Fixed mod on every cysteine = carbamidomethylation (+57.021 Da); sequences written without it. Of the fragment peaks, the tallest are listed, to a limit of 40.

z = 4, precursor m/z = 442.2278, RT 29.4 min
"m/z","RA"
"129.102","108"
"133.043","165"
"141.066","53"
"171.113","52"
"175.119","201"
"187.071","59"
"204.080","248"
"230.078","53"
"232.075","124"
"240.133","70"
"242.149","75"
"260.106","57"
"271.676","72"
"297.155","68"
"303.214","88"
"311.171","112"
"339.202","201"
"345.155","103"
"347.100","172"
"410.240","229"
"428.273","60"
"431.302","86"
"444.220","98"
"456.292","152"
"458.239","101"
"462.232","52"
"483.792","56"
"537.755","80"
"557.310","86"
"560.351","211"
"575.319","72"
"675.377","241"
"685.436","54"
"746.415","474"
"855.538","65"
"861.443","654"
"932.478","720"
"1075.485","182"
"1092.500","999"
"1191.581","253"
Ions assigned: 175.119: y1, 303.214: y2, 560.351: y4, 675.377: y5, 746.415: y6, 861.443: y7, 932.478: y8, 1092.500: y9, 1191.581: y10, 171.113: b2, 242.149: b3, 575.319: b6, 271.676: y4-H2O^2, 1075.485: y9-NH3, 537.755: y9-H2O^2, 458.239: b5-H2O, 557.310: b6-H2O, 187.071: AD internal, 204.080: CA-CO internal, 232.075: CA internal, 260.106: VC internal, 347.100: CAD internal, 133.043: imm. C(cam)
Suggested sequence: IGAFSVVCADADEKKR (99%)
PTMs: only the fixed ones; Calculated mass: 1764.8829 Da; Mass error: -0.4 ppm; Cleavages seen: 11 of 15; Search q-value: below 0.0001; From protein: Aspartate aminotransferase (SMACR_08142, A0A8S8ZH96); Position in protein: 289-304; Organism: Sordaria macrospora; Residues the ladder does not order: I1-G2, F4-V6, E13-K14

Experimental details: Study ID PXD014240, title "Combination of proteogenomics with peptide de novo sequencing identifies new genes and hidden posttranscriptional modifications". In terms of species, the sample is from Sordaria macrospora. Conditions of this sample: strain: R19027 (wild type); genotype: wild type; genome: PRJNA391581; material: mycelium; time: 7 days; medium: BMM liquid medium; method: trypsin digestion, pH 8. Proteins were digested with trypsin.